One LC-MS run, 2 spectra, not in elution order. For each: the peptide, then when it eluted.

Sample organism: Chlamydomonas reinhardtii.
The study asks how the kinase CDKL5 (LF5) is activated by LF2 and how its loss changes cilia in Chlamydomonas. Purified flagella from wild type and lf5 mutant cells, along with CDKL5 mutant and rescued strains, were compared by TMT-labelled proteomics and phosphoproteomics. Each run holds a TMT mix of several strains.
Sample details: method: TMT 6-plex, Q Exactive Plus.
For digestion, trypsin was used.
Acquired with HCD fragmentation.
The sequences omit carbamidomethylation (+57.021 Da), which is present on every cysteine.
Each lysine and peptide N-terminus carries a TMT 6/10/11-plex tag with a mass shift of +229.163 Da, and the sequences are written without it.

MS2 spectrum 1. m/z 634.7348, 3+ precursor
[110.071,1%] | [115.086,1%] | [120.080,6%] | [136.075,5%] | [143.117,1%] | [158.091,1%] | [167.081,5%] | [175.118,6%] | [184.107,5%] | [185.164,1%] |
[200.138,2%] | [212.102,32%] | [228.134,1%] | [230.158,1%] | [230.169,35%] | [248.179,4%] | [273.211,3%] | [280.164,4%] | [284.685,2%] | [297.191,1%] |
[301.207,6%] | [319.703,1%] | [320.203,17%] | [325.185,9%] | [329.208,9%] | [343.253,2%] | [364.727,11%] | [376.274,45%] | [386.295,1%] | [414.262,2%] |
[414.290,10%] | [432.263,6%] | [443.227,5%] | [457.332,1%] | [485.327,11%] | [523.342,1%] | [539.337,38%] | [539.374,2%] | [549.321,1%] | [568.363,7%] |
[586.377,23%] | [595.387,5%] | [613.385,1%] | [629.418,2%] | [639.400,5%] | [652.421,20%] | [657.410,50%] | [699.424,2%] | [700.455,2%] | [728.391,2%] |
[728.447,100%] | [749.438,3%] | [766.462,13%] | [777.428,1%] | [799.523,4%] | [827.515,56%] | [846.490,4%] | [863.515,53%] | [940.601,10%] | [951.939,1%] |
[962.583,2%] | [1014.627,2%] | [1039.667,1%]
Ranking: {"ALATAAVIVPNLYK": "high"}
Peak labels: [(136.075, "Imm-Y"), (184.107, "PN-CO internal"), (200.138, "NL-CO internal"), (212.102, "PN internal"), (228.134, "NL internal"), (230.169, "whole tag"), (273.211, "a1"), (301.207, "b1"), (325.185, "PNL internal"), (376.274, "y1"), (386.295, "a2"), (414.290, "b2"), (432.263, "y5++"), (457.332, "a3"), (485.327, "b3"), (539.337, "y2"), (568.363, "b4-H2O"), (586.377, "b4"), (629.418, "a5"), (639.400, "b5-H2O"), (652.421, "y3"), (657.410, "b5"), (700.455, "a6"), (728.447, "b6"), (749.438, "y4-NH3"), (766.462, "y4"), (799.523, "a7"), (827.515, "b7"), (846.490, "y5-NH3"), (863.515, "y5"), (940.601, "b8"), (962.583, "y6"), (1039.667, "b9")]
Retention time: 197.6 min

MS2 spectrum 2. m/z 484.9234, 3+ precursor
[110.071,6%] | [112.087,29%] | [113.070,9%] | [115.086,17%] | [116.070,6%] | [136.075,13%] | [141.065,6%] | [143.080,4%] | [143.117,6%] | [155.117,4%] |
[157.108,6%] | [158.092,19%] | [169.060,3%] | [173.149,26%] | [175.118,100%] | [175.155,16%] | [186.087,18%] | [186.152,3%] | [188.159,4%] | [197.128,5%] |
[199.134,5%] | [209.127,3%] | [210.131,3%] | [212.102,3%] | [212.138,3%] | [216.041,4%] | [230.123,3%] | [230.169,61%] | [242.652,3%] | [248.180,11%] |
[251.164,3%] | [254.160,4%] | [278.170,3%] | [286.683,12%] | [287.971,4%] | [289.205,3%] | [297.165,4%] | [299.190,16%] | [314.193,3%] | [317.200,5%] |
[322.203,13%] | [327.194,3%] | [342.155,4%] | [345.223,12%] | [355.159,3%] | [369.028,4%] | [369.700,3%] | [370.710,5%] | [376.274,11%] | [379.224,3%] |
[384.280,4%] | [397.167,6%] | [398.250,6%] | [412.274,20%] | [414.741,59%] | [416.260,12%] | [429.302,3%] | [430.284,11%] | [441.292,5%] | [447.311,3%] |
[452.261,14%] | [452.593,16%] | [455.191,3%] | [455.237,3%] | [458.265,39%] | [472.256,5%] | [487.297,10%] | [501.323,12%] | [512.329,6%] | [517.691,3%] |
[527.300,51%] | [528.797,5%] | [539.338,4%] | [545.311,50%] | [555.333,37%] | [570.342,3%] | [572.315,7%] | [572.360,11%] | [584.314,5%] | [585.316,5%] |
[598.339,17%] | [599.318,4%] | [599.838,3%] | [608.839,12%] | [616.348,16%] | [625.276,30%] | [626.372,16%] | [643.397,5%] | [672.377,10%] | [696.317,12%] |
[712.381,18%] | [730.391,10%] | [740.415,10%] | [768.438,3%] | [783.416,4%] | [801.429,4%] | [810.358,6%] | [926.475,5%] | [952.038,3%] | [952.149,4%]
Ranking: {"S(ph)LDANAAGLRR": "high"}
Peak labels: [(112.087, "Imm-R-NH3"), (115.086, "AA-CO internal"), (143.080, "AA internal"), (157.108, "y1-H2O"), (158.092, "y1-NH3"), (175.118, "y1"), (186.087, "AN internal"), (230.169, "whole tag"), (242.652, "y4-NH3++"), (251.164, "y4++"), (278.170, "y5-NH3++"), (286.683, "y5++"), (314.193, "y2-NH3"), (322.203, "y6++"), (370.710, "y7-NH3++"), (379.224, "y7++"), (397.167, "b1"), (398.250, "AGLR internal"), (412.274, "b2-H3PO4"), (414.741, "y8++"), (452.261, "parent-H3PO4+++"), (452.593, "parent-H3PO4+++ iso1"), (472.256, "y9++"), (501.323, "y4"), (527.300, "b3-H3PO4"), (528.797, "y10++"), (555.333, "y5-NH3"), (572.360, "y5"), (598.339, "b4-H3PO4"), (625.276, "b3"), (626.372, "y6-NH3"), (643.397, "y6"), (696.317, "b4"), (712.381, "b5-H3PO4"), (740.415, "y7-NH3"), (783.416, "b6-H3PO4"), (810.358, "b5"), (926.475, "y9-NH3")]
Retention time: 120.9 min